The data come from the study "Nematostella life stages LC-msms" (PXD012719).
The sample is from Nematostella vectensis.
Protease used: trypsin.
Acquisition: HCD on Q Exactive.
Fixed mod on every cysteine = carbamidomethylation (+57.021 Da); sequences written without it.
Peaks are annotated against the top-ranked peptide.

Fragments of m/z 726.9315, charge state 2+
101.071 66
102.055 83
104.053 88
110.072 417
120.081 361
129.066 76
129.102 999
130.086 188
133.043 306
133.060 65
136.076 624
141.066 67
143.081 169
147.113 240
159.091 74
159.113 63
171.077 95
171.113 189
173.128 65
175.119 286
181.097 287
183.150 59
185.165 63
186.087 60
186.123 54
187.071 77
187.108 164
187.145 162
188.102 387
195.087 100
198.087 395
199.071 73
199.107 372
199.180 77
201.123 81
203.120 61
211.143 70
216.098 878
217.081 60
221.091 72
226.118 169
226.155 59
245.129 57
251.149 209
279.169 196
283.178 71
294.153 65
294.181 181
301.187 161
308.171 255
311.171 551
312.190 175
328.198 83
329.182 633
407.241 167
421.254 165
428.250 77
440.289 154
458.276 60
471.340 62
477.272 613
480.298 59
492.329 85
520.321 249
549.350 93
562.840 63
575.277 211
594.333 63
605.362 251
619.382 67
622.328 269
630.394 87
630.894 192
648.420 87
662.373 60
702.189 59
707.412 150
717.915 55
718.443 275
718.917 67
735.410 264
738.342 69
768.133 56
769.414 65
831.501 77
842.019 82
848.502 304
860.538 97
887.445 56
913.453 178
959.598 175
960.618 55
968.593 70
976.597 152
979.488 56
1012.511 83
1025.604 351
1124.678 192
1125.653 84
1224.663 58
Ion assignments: 279.169 is y2, 477.272 is y4, 605.362 is y5, 718.443 is y6, 968.593 is y8, 1025.604 is y9, 1124.678 is y10, 562.840 is y10(2+), 619.382 is y11(2+), 216.098 is b2, 329.182 is b3, 428.250 is b4, 622.328 is b6, 735.410 is b7, 848.502 is b8, 976.597 is b9, 198.087 is b2-18, 199.071 is b2-17, 311.171 is b3-18, 188.102 is a2, 301.187 is a3, 594.333 is a6, 707.412 is a7, 717.915 is p-18(2+), 171.113 is internal-PT-28, 181.097 is internal-PT-18, 195.087 is internal-GH, 199.107 is internal-PT, 226.155 is internal-KP, 251.149 is internal-HI, 294.153 is internal-VGH, 294.181 is internal-PTI-18, 308.171 is internal-GHI, 312.190 is internal-PTI, 407.241 is internal-IVGH, 421.254 is internal-GHIL, 492.329 is internal-HILK, 110.072 is H immonium, 120.081 is F immonium
ID: NTIVGHILKPTIF 99%
Cleavages seen: 9 of 12
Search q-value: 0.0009
Source protein: Uncharacterized protein (NEMVEDRAFT_v1g247592, A7SV43)
Precursor neutral mass: 1451.848 Da
Order not fixed by the main ion series: N1-T2, P10-T11, I12-F13